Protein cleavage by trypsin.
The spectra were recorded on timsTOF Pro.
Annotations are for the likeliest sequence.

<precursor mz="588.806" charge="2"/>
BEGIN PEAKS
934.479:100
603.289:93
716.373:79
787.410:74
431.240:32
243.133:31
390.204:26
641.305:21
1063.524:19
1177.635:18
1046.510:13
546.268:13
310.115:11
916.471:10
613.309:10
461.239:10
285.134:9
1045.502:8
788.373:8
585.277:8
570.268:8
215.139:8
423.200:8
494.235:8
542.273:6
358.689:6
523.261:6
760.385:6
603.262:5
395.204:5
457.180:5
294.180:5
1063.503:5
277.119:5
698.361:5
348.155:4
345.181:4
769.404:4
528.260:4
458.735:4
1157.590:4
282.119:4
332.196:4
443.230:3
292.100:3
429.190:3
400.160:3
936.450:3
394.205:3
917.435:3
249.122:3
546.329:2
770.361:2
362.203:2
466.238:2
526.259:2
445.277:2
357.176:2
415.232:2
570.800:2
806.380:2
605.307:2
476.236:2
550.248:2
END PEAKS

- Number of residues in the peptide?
  Number of residues: 10.

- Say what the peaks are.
  y2 at 294.18, y3 at 431.24, y4 at 546.27, y5 at 603.29, y6 at 716.37, y6(2+) at 358.69, y7 at 787.41, y7(2+) at 394.21, y8 at 934.48, y9 at 1063.52, b2 at 243.13, b3 at 390.20, b4 at 461.24, y4-H2O at 528.26, y5-H2O at 585.28, y6-H2O at 698.36, y7-H2O at 769.40, y8-H2O at 916.47, y8-H2O(2+) at 458.74, y9-H2O at 1045.50, y9-H2O(2+) at 523.26, b4-H2O at 443.23, a2 at 215.14, a3 at 362.20, EF-CO internal at 249.12, EF internal at 277.12, HF internal at 285.13, GDH internal at 310.12, FAI internal at 332.20, EFA internal at 348.16, AIGD internal at 357.18, DHF internal at 400.16, IGDH internal at 423.20, GDHF internal at 457.18

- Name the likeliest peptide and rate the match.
  LEFAIGDHFK
Probability: 99%

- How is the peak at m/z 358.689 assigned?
  Assignment for m/z 358.689: y6(2+), i.e. the last 6 residues (IGDHFK), charge 2+.

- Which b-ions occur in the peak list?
  b2, b3 and b4.